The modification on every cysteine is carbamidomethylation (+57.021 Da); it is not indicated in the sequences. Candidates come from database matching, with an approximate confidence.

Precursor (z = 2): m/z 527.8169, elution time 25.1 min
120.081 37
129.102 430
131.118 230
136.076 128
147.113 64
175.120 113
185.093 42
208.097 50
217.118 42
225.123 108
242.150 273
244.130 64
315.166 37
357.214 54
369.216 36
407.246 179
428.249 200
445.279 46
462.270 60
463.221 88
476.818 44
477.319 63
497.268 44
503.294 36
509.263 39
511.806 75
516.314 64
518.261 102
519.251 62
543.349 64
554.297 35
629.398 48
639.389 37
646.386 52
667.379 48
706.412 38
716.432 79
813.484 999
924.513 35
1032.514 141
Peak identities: [(147.11, "y1"), (445.28, "y4"), (516.31, "y5"), (629.40, "y6"), (716.43, "y7"), (813.48, "y8"), (407.25, "y8²⁺"), (242.15, "b2"), (129.10, "y1-H2O"), (428.25, "y4-NH3"), (924.51, "y9-NH3"), (462.27, "y9-H2O²⁺"), (225.12, "b2-NH3"), (185.09, "int PS"), (369.22, "int PSLA"), (554.30, "int PSLAQG")]
Peptide: IQPSLAQGIK
Confidence in the match: 99%
PTMs: none | Formula: C47H83N13O14 | Calculated mass: 1053.6182 Da | Precursor error: +0.9 ppm | Matched intensity: 62% | Cleavages seen: 6 of 9

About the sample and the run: Proteins were subjected to digestion with trypsin. Run on LTQ Orbitrap Elite, fragmented with HCD.